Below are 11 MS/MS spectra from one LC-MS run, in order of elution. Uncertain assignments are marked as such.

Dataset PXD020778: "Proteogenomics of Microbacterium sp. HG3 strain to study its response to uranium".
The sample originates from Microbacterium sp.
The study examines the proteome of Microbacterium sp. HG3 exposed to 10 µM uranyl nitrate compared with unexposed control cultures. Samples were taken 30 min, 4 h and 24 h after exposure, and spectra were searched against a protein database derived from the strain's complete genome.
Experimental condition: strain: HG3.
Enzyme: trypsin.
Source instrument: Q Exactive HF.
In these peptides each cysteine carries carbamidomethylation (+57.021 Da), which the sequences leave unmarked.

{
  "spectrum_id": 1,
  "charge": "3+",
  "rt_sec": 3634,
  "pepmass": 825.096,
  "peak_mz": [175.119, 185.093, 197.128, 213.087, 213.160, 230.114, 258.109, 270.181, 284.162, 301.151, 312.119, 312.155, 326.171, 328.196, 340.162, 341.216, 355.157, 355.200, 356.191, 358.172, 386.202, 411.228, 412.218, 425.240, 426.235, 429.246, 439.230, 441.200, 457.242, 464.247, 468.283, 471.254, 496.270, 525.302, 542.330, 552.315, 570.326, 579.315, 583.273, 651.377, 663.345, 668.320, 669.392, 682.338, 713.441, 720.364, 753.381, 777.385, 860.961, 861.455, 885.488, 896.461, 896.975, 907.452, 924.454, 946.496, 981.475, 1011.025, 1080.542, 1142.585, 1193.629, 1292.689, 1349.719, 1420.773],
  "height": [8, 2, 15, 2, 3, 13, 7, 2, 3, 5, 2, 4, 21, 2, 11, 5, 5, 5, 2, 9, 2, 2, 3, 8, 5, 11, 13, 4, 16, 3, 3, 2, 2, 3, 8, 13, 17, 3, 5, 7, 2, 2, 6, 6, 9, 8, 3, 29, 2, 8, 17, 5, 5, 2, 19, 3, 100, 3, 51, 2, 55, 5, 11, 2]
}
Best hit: AADPVEVAPAPVVDAAN(deam)GDAPLTRR, probability 85% or other, probability 15%
Bond coverage: 9 of 24 | Stretches of unproven order: A1-D3, V5-E6, P9-D14, A15-N17, G18-D19, A20-R24
Peak identities: 175.119 -> y(1), 230.114 -> a(3), 258.109 -> b(3), 355.157 -> b(4), 583.273 -> b(6), 682.338 -> b(7), 713.441 -> y(6), 753.381 -> b(8), 860.961 -> y(17)^2, 885.488 -> y(8), 896.461 -> y(18)^2, 1142.585 -> y(11)

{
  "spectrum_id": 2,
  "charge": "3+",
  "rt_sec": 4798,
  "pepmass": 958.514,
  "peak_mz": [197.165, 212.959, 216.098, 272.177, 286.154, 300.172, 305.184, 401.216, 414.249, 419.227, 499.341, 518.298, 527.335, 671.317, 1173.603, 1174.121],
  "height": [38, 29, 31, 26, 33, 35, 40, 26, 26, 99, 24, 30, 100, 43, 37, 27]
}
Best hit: KVWLPSGGSLVIDRTEAMTVVDVNTGK isolated at M+1, probability 60% or other, probability 40%
Peak identities: 216.098 -> internal NT, 272.177 -> internal WL-CO, 286.154 -> internal VW, 300.172 -> internal WL, 305.184 -> y(3), 401.216 -> y(4)-H2O, 414.249 -> b(3), 419.227 -> y(4), 499.341 -> a(4), 518.298 -> y(5), 527.335 -> b(4), 1173.603 -> y(23)^2

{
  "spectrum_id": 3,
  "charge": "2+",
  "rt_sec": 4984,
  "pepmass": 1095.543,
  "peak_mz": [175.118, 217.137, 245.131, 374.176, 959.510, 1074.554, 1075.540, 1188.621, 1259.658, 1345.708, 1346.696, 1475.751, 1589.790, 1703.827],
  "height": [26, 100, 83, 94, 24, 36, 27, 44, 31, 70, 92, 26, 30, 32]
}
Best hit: MIEINNESAIDVDETVLQR isolated at M+1, probability 65% or MIEINN(deam)ESAIDVDETVLQR, probability 15% or MIEINNESAIDVDETVLQ(deam)R, probability 10% or other, probability 10%
Either deamidation, or the instrument picked a heavier isotope.
Peak identities for the leading candidate: 175.118 -> y(1), 217.137 -> a(2), 245.131 -> b(2), 374.176 -> b(3), 959.510 -> y(8), 1074.554 -> y(9), 1345.708 -> y(12)

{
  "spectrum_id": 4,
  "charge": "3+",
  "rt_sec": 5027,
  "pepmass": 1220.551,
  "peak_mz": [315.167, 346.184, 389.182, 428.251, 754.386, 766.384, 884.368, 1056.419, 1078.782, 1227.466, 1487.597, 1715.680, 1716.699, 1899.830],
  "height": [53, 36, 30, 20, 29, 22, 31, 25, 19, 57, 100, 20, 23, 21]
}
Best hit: ATAALYYYTPYQPNAAALNNPYGNGDGCSAYGNR isolated at M+1, probability 85% or other, probability 15%
Bond coverage: 8 of 33 | Stretches of unproven order: A1-A4, Y8-L18, P21-N24, G25-D26, G27-Y31, G32-R34
Peak identities: 315.167 -> b(4), 346.184 -> y(3), 389.182 -> internal PYQ, 428.251 -> b(5), 754.386 -> b(7), 884.368 -> y(8), 1056.419 -> y(10), 1487.597 -> y(14), 1715.680 -> y(16)

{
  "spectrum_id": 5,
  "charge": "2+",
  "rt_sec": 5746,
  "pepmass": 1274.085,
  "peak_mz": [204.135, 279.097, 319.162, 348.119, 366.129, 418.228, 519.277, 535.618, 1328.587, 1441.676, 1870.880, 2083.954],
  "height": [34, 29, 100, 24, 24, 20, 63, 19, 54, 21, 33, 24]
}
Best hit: YDSVGGVLDAEISYDDESITVN(deam)GK, probability 90%
Bond coverage: 8 of 23 | Stretches of unproven order: Y1-D2, V4-E11, S13-I19, G23-K24
Peak identities: 204.135 -> y(2), 279.097 -> b(2), 319.162 -> y(3), 348.119 -> b(3)-H2O, 366.129 -> b(3), 418.228 -> y(4), 519.277 -> y(5), 1328.587 -> y(12), 1441.676 -> y(13)

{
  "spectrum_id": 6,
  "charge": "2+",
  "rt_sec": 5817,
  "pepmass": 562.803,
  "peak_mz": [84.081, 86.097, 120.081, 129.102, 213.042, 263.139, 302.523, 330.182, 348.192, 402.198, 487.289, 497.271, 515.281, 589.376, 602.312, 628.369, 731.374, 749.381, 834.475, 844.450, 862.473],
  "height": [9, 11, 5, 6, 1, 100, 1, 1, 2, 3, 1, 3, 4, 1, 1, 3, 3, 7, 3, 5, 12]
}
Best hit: TGDKLSFLPF, probability 99%
Bond coverage: 5 of 9 | Stretches of unproven order: T1-K4, P9-F10
Peak identities: 84.081 -> Imm-K-NH3, 86.097 -> Imm-L/I, 120.081 -> Imm-F, 263.139 -> y(2), 330.182 -> internal LSF-H2O, 348.192 -> internal LSF, 402.198 -> b(4), 487.289 -> a(5), 497.271 -> b(5)-H2O, 515.281 -> b(5), 602.312 -> b(6), 731.374 -> b(7)-H2O, 749.381 -> b(7), 834.475 -> y(7)-NH3, 844.450 -> b(8)-H2O, 862.473 -> b(8)

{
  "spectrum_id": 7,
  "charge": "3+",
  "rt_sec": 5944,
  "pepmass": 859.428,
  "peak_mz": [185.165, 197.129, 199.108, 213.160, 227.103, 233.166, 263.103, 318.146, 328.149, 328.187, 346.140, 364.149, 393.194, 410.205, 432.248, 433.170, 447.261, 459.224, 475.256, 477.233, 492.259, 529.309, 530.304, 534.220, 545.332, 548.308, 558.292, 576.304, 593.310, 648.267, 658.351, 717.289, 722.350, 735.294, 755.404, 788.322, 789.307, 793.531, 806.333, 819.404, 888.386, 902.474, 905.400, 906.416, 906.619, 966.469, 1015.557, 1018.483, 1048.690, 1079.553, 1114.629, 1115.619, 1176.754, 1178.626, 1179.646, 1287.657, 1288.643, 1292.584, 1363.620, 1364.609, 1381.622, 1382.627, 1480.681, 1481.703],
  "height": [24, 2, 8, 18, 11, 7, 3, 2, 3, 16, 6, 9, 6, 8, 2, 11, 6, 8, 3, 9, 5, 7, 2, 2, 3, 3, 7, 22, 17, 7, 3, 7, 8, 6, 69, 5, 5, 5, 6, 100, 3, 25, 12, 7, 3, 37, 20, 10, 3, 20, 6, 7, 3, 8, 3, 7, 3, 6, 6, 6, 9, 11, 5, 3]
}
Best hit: LIDFTPGYDTNSAVLFPETVAM(ox)R isolated at M+3, probability 85% or other, probability 15%
Bond coverage: 8 of 22 | Stretches of unproven order: L1-A13, A21-R23
Peak identities: 318.146 -> internal PGY, 328.149 -> internal PET, 346.140 -> internal DFT-H2O, 364.149 -> internal DFT, 393.194 -> y(3), 410.205 -> y(7)^2, 433.170 -> internal PGYD, 477.233 -> internal IDFT, 492.259 -> y(4), 529.309 -> y(5)-CH4SO, 534.220 -> internal PGYDT, 593.310 -> y(5), 648.267 -> internal PGYDTN, 658.351 -> y(6)-CH4SO, 722.350 -> y(6), 755.404 -> y(7)-CH4SO, 819.404 -> y(7), 902.474 -> y(8)-CH4SO, 966.469 -> y(8), 1015.557 -> y(9)-CH4SO, 1079.553 -> y(9), 1114.629 -> y(10)-CH4SO, 1178.626 -> y(10)

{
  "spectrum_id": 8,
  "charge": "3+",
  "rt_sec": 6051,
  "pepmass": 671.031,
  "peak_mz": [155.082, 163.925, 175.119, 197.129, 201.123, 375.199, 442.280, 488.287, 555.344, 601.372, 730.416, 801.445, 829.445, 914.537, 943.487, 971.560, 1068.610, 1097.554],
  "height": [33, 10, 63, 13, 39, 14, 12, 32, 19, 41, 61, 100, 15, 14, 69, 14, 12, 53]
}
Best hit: RWLVLCN(deam)PGLAEIIAER, probability 85% or other, probability 15%
Bond coverage: 10 of 16 | Source protein: Glycogen phosphorylase, muscle form (PYGM, P00489) | Protein positions: 491-507 | Stretches of unproven order: R1-V4, L5-N7, A15-E16
Peak identities: 155.082 -> internal PG, 175.119 -> y(1), 375.199 -> y(3), 488.287 -> y(4), 555.344 -> b(4), 601.372 -> y(5), 730.416 -> y(6), 801.445 -> y(7), 914.537 -> y(8), 943.487 -> b(7), 971.560 -> y(9), 1068.610 -> y(10), 1097.554 -> b(9)

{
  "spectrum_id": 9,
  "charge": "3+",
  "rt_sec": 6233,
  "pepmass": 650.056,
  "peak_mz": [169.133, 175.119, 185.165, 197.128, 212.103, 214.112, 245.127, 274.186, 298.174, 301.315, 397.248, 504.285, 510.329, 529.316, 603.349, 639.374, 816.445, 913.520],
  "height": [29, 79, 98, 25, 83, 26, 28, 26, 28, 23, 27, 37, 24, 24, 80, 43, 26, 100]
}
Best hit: LVPVTVIELAPNVVTQ(deam)VR, probability 90%
Bond coverage: 7 of 17 | Source protein: Large ribosomal subunit protein uL3 (rplC, A0AAJ5V914) | Protein positions: 29-46 | Stretches of unproven order: L1-T5, V6-A10, N12-V13, T15-Q16
Peak identities: 169.133 -> internal VP-CO, 175.119 -> y(1), 185.165 -> a(2), 197.128 -> internal VP, 212.103 -> internal PN, 274.186 -> y(2), 298.174 -> internal PVT, 397.248 -> internal VPVT, 504.285 -> y(4), 510.329 -> b(5), 603.349 -> y(5), 639.374 -> internal PVTVIE, 816.445 -> y(7), 913.520 -> y(8)

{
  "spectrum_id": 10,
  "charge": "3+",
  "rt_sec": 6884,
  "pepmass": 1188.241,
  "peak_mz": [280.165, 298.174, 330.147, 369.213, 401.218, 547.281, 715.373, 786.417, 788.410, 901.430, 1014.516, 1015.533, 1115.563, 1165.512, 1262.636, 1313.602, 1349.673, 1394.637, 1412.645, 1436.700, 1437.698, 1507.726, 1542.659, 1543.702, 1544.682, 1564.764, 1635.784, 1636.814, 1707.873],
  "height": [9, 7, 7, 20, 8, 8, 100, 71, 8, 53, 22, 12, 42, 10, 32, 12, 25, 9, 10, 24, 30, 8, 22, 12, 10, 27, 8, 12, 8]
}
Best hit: GTESGLSGGGGYAAFVM(ox)PTVAAGASSFTLDAPAGSLDR isolated at M+1, probability 90%
Bond coverage: 13 of 37 | Stretches of unproven order: G1-A14, F15-A21, P32-A33, G34-R38
Peak identities: 280.165 -> internal PTV-H2O, 298.174 -> internal PTV, 369.213 -> internal PTVA, 547.281 -> y(5), 715.373 -> y(7), 786.417 -> y(8), 901.430 -> y(9), 1014.516 -> y(10), 1115.563 -> y(11), 1165.512 -> b(14), 1262.636 -> y(12), 1349.673 -> y(13), 1436.700 -> y(14), 1437.698 -> y(14) 13C, 1507.726 -> y(15), 1564.764 -> y(16), 1635.784 -> y(17)

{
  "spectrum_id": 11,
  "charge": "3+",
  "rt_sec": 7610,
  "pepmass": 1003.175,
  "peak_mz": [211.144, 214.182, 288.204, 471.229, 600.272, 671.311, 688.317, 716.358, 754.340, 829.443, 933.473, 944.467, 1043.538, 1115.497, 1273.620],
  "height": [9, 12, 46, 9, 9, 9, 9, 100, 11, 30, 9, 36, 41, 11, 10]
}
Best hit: QTSFAAVEVIPLM(ox)EEATEVDIPESDIR isolated at M+2, probability 90%
Bond coverage: 7 of 26 | Stretches of unproven order: Q1-V9, I10-A16, T17-E18, P22-D25, I26-R27
Peak identities: 211.144 -> internal IP, 288.204 -> y(2), 716.358 -> y(6), 829.443 -> y(7), 933.473 -> b(9), 944.467 -> y(8), 1043.538 -> y(9), 1273.620 -> y(11)